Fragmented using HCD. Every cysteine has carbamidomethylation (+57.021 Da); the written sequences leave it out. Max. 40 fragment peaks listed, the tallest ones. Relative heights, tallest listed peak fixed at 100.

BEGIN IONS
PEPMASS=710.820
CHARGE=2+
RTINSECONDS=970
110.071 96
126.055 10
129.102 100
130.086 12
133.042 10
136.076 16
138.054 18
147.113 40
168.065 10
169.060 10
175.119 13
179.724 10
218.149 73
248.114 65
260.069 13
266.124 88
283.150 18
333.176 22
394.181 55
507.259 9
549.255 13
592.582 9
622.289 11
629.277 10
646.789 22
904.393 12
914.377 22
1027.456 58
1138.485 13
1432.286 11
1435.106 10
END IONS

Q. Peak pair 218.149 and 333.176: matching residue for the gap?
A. Spacing 115.027 -> aspartate (D), residue mass 115.027.

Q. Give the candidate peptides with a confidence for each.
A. GAHQLDSYSEDAK, 99%

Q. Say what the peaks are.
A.
- 129.102: y1-H2O
- 110.071: imm. H
- 266.124: b3
- 218.149: y2
- 248.114: b3-H2O
- 1027.456: y9
- 394.181: b4
- 147.113: y1
- 914.377: y8
- 333.176: y3
- 646.789: y11++
- 136.076: imm. Y
- 1138.485: y10-NH3
- 549.255: y5
- 130.086: y1-NH3
- 622.289: b6
- 507.259: b5

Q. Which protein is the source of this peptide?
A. Prostasin (PRSS8, Q16651), residues 101 to 113.

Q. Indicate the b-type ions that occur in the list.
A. b3, b4, b5 and b6.

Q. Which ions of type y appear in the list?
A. y1, y2, y3, y5, y8, y9 and y11.

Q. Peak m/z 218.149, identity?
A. The annotation at m/z 218.149 is y2, which stands for the last 2 residues (AK), charge 1+.